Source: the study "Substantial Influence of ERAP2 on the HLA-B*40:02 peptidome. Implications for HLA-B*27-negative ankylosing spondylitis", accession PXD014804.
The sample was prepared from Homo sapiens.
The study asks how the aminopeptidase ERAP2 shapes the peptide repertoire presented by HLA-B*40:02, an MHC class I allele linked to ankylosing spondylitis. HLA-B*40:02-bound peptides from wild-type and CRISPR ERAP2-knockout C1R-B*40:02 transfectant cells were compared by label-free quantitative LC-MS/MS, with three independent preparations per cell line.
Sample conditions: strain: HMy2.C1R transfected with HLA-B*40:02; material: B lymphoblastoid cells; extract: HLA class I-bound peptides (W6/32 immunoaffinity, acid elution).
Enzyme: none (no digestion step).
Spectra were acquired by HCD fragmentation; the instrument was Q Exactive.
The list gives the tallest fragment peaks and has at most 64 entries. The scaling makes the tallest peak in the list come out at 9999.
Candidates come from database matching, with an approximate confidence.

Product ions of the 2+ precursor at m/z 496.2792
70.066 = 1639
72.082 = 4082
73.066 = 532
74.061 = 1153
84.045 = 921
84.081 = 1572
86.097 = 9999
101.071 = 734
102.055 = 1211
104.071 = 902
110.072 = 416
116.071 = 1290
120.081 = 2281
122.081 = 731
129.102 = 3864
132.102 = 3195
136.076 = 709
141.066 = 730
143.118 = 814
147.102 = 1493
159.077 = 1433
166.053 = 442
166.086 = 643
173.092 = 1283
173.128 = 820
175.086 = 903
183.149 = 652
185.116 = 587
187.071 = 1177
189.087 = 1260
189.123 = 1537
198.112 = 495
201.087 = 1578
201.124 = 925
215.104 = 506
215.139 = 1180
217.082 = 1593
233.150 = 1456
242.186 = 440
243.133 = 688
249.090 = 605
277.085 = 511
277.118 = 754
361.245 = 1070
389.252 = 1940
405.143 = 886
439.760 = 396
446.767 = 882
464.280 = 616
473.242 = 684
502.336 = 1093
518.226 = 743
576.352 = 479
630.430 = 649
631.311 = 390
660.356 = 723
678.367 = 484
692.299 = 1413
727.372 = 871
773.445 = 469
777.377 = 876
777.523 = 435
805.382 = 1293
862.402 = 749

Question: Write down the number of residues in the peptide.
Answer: 8 amino acid residues.

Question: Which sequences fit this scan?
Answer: M[+15.9949]EQLLKTL - 99%

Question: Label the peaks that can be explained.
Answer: 132.102 is y1, 233.150 is y2, 361.245 is y3, 277.085 is b2, 405.143 is b3, 518.226 is b4, 631.311 is b5, 215.139 is y2-H2O, 249.090 is a2, 464.280 is prec-CH4SO++, 74.061 is T immonium, 84.045 is E-H2O immonium, 84.081 is K-NH3 immonium, 86.097 is L/I immonium, 101.071 is Q immonium, 102.055 is E immonium